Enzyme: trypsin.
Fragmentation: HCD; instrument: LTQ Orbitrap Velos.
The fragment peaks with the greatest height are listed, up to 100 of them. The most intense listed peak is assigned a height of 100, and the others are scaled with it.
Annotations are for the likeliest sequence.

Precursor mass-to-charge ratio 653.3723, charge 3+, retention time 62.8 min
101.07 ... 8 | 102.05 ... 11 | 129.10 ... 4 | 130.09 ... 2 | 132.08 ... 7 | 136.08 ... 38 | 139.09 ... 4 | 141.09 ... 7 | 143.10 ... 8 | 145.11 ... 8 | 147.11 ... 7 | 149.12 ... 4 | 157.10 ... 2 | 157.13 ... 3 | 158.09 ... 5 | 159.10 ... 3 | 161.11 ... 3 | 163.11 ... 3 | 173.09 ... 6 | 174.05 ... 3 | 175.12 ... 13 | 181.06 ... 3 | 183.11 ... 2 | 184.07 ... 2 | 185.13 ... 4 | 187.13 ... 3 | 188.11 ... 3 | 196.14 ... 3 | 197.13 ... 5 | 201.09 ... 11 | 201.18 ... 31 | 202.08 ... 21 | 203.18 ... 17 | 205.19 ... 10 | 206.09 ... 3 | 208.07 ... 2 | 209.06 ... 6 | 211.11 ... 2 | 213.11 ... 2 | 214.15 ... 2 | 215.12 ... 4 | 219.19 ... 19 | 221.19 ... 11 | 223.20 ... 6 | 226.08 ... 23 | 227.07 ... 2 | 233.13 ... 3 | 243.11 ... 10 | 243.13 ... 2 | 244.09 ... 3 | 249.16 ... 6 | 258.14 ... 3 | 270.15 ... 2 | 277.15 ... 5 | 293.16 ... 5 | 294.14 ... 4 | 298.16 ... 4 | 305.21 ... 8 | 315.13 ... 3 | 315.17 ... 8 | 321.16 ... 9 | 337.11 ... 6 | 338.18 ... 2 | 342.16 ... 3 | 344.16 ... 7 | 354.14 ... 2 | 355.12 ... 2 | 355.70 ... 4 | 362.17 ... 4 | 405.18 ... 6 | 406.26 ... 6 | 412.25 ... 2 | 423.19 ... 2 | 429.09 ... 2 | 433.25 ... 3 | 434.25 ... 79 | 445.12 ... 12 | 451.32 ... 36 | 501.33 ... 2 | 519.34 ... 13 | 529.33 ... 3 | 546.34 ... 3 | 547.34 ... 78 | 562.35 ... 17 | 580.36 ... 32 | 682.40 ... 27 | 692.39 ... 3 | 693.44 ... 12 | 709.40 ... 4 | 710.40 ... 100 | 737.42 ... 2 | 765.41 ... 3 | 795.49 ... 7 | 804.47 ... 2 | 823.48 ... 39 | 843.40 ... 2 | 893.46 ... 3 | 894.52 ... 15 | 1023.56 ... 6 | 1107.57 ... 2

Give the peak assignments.
y1 +K(+304.21)	451.32
y2 +E	580.36
y3 +I	693.44
b1 +(+304.21)-E	434.25
b2 +L	547.34
b3 +Y	710.40
b4 +L	823.48
b5 +A	894.52
b6 +E	1023.56
y2-H2O	562.35
y4-NH3	804.47
b2-H2O	529.33
b3-H2O	692.39
a1	406.26
a2	519.34
a3	682.40
a4	795.49
internal LA-CO	157.13
internal AE-CO	173.09
internal LA	185.13
internal AE	201.09
internal EN-H2O	226.08
internal NQ	243.11
internal IE	243.13
internal EN	244.09
internal LY-CO	249.16
internal LY	277.15
internal AEN	315.13
imm(Q)	101.07
imm(E)	102.05
imm(Y)	136.08
intact tag	305.21

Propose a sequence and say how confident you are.
(+304.21)-ELYLAENQIEK(+304.21), very high

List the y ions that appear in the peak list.
y1, y2 and y3.

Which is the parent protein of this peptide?
Leucine rich repeat containing 40 (Lrrc40, A0A8I6GL58, Rattus norvegicus), residues 269 to 279.

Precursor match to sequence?
The calculated m/z comes out at 653.3733, for an error of -1.6 ppm.